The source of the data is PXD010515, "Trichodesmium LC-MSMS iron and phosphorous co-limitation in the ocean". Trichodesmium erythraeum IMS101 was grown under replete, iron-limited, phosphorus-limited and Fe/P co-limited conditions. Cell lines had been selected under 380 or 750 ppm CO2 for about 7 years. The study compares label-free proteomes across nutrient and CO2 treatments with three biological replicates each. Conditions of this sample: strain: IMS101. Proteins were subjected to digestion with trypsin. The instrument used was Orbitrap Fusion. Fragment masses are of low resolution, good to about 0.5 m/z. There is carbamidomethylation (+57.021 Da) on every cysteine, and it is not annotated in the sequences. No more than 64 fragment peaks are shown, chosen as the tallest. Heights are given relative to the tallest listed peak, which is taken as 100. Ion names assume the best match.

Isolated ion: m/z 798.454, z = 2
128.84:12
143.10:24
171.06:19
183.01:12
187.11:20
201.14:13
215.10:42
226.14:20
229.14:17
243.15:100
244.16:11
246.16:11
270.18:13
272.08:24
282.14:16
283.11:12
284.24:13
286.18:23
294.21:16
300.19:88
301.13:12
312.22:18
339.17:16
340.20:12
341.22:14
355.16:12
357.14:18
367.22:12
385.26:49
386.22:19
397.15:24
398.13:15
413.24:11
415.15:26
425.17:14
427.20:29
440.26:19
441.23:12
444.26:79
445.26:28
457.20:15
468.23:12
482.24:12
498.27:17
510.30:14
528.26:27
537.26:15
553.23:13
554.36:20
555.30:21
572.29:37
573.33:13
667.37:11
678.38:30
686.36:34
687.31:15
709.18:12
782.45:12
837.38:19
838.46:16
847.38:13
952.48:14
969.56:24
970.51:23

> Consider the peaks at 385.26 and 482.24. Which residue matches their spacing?
It works out to 96.98, which fits proline (P) (residue mass 97.05).

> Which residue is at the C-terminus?
Arginine, written R.

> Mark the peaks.
385.26,y3 +IPR
482.24,y4 +P
969.56,y9
201.14,b2 +AE
300.19,b3 +V
415.15,b4 +D
367.22,y3-H2O
183.01,b2-H2O
282.14,b3-H2O
397.15,b4-H2O
272.08,y2 or a3

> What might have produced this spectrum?
AEVDVLTLTATPIPR
Conf.: 95%
Other possibilities: none in contention

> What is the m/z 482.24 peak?
What appears at m/z 482.24 is y4, namely the last 4 residues (PIPR), charge 1+.